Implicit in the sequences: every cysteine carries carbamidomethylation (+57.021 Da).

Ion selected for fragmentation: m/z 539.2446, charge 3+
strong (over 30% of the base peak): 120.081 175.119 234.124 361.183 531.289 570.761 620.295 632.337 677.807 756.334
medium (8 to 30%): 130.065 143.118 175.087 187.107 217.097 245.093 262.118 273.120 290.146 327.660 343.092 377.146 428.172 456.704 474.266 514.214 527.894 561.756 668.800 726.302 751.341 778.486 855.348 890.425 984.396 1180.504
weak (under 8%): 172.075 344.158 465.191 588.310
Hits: {"NFDVLDEETGLADR + a sodium ion in place of a proton (+21.982 Da) (site open)": "90%"}
Annotation: imm F at 120.08; y1 at 175.12; a2 at 234.12; b2-NH3 at 245.09; b2 at 262.12; y2-NH3 at 273.12; y2 at 290.15; y3-NH3 at 344.16; y3 at 361.18; b3 at 377.15; y4 at 474.27; y9²⁺ at 514.21; y5 at 531.29; y10-H2O²⁺ at 561.76; y10²⁺ at 570.76; y11²⁺ at 620.30; y6 at 632.34; y12-H2O²⁺ at 668.80; y12²⁺ at 677.81; b6 at 726.30; y13²⁺ at 751.34; b7 at 855.35; y8 at 890.43; b8 at 984.40

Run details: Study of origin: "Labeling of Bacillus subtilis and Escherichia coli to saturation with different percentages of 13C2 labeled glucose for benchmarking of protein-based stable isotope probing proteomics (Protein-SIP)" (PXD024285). The study's record names Escherichia coli and Bacillus subtilis subsp. subtilis 6051-HGW. Conditions of this sample: strain: ATCC 6051; material: cells; medium: Bacillus minimal medium with glucose; treatment: glucose-2-13C labeling; dose: 0% 13C2 glucose (natural abundance). Proteins were cut into peptides with trypsin. Instrument and fragmentation method: Q Exactive Plus, HCD.